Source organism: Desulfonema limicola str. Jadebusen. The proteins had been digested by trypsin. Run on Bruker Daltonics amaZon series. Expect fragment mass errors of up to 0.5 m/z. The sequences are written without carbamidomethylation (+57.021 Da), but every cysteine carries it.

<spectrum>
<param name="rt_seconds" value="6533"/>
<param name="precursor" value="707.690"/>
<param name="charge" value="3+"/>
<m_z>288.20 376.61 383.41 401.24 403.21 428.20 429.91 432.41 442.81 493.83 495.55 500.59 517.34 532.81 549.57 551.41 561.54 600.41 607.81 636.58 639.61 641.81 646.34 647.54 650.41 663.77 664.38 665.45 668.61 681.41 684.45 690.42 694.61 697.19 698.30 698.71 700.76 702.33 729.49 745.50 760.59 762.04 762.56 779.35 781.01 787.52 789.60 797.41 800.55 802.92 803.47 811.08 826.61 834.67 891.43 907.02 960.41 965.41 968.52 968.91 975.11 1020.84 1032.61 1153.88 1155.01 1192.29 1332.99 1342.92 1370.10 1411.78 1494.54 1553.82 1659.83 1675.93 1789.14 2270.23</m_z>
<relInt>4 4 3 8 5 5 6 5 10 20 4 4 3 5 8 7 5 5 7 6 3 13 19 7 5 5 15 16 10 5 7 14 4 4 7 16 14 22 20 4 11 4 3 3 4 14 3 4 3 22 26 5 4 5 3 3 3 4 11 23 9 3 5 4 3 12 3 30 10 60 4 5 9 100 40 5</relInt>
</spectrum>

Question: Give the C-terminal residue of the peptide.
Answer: Arginine, written R.

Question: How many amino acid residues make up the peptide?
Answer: The peptide has 18 residues.

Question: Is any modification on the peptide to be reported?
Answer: No, none to report.

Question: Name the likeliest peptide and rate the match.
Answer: ANFIAFDQIDKAPEEKER [very high]

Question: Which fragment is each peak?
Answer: y3 +KER (432.41), y4 +E (561.54), y5 +E (690.42), y6 +P (787.52), y7^2 +A (429.91), y8^2 +K (493.83), y9^2 +D (551.41), y10^2 +I (607.81), y11 +Q (1342.92), y12^2 +D (729.49), y13^2 +F (802.92), y14 +A (1675.93), y15 +I (1789.14), y16^2 +F (968.91), b5 (517.34), b6 +F (664.38), b7 +D (779.35), b14^2 (781.01), b6-H2O or y16^3 (646.34)

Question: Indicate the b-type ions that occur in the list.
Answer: b5, b6, b7 and b14.

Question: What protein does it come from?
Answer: Elongation factor Tu (tuf1, A0A975B4W2), residues 42 to 59.

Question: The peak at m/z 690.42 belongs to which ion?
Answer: m/z 690.42 corresponds to y5, i.e. the last 5 residues (EEKER), charge 1+.

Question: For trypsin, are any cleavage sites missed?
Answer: The missed-cleavage count is 2, with no cut after K11 and K16.